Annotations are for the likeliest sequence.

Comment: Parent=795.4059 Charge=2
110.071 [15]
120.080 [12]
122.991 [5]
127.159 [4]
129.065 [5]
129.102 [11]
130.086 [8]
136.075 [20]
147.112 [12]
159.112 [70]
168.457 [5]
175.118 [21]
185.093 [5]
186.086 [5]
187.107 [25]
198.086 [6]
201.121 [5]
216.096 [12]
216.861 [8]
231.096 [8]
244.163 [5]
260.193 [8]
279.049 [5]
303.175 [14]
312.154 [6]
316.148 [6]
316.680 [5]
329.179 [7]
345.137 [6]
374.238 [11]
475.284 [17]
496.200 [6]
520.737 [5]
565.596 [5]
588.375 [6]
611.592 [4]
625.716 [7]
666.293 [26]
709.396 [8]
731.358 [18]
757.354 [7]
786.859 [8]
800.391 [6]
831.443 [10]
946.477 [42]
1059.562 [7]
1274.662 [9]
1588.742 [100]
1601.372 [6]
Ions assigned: y1 +K at 147.112 | y2 +L at 260.193 | y3 +N at 374.238 | y4 +T at 475.284 | y5 +I at 588.375 | y7 +QD at 831.443 | y8 +D at 946.477 | y9 +I at 1059.562 | y11 +TN at 1274.662 | b2 +SV at 187.107 | b3 +E at 316.148 | y1-18 at 129.102 | y1-17 at 130.086 | a2 at 159.112 | int(TNI) at 329.179 | int(ETN) at 345.137
Best candidate: SVETNIDQDITNLK
Probability correct: 99%
Molecular formula: C66H112N18O27
Theoretical neutral mass: 1588.7944 Da
Explained intensity: 40%
Backbone bonds with an ion: 10 of 13
Observed mass: 1588.797 Da

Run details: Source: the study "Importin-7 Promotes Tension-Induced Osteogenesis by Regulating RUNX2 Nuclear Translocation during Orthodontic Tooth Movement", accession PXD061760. Organism(s): Rattus norvegicus. Sample conditions: material: bone marrow mesenchymal stem cells (lysate); pull-down: anti-IPO7 antibody; extract: immunoprecipitate. The peptides result from digestion with trypsin. Spectra were acquired on Q Exactive. The software merged each recognised isotope cluster into one peak at charge 1.